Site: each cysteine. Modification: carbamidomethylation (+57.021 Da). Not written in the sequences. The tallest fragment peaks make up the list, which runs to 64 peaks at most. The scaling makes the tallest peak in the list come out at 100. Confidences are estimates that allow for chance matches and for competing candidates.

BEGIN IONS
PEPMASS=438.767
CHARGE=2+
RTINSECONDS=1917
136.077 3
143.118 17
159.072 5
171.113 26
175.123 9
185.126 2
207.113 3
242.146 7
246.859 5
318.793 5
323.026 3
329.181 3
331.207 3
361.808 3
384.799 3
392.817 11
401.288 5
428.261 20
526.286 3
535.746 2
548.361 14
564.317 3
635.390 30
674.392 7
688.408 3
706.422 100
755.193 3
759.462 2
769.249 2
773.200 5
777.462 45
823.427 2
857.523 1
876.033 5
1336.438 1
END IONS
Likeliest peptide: VAASFLLR
Reliability: 99%
PTMs: none | Formula: C41H69N11O10 | Share of listed intensity explained: 69% | Bond coverage: 5 of 7 | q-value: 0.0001 | Species: Actinidia chinensis | Precursor neutral mass: 875.519 Da
Assigned peaks:
- a2, 143.118
- b2, 171.113
- b3, 242.146
- b4, 329.181
- y3, 401.288
- y4, 548.361
- y5, 635.390
- y6-H2O, 688.408
- y6, 706.422
- y7-H2O, 759.462
- y7, 777.462

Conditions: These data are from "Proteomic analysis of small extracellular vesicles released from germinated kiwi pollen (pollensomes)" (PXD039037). The sample comes from Actinidia chinensis. The sample: material: extracellular vesicles from pollen; treatment: germinated pollen; medium: germination medium (10% sucrose, boric acid, calcium nitrate). The digestion used trypsin. Source instrument: TripleTOF 6600.